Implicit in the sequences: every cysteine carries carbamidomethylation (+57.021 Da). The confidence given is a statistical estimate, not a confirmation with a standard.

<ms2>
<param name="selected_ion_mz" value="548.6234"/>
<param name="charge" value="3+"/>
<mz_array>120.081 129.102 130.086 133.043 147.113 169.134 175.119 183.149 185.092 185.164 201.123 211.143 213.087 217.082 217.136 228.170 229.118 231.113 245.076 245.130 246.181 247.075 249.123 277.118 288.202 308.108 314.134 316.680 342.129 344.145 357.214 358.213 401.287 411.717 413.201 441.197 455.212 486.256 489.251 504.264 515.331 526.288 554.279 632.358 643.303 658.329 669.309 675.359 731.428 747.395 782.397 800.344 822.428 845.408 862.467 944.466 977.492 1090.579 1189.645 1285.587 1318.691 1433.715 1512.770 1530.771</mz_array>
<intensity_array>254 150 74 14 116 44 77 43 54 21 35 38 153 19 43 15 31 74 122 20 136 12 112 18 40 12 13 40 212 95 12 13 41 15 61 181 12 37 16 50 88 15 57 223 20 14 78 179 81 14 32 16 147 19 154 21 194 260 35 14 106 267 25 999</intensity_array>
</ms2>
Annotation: y13 at 1530.771; y12 at 1433.715; y9 at 1090.579; y5 at 632.358; int PDE at 342.129; y8 at 977.492; int PDEV at 441.197; y7 at 862.467; int PD at 213.087; y1-H2O at 129.102; precursor++ at 822.428; y2 at 246.181; int DE at 245.076; y1 at 147.113; y11 at 1318.691; int DEV at 344.145; y6 at 731.428; int PDEVID at 669.309; int MV at 231.113; y1-NH3 at 130.086; b5 at 554.279; int PD-CO at 185.092; y4 at 504.264; a2 at 183.149; y5++ at 316.680; b2 at 211.143; y4-H2O at 486.256; int EV-CO at 201.123; y10 at 1189.645; b7 at 782.397; int EV at 229.118; y13-H2O at 1512.770; int DE-CO at 217.082; y8++ at 489.251; a5 at 526.288; y2-H2O at 228.170; int DM at 247.075; y3-H2O at 357.214; b4 at 455.212
Ranking:
* IPDEVIDMVKEEVK: confident
Modifications: none; Calculated monoisotopic mass: 1642.8488 Da; Bond coverage: 12 of 13; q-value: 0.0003; From protein: U6 snRNA-associated Sm-like protein LSm4 (LSM4, A7RTS4); Residues: 72-85; Measured neutral mass: 1642.848 Da; Residues the ladder does not order: none

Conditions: The sample material stems from Nematostella vectensis. The peptides result from digestion with trypsin. The instrument was Q Exactive. Charge deconvolution was applied to those fragments whose charge was readable.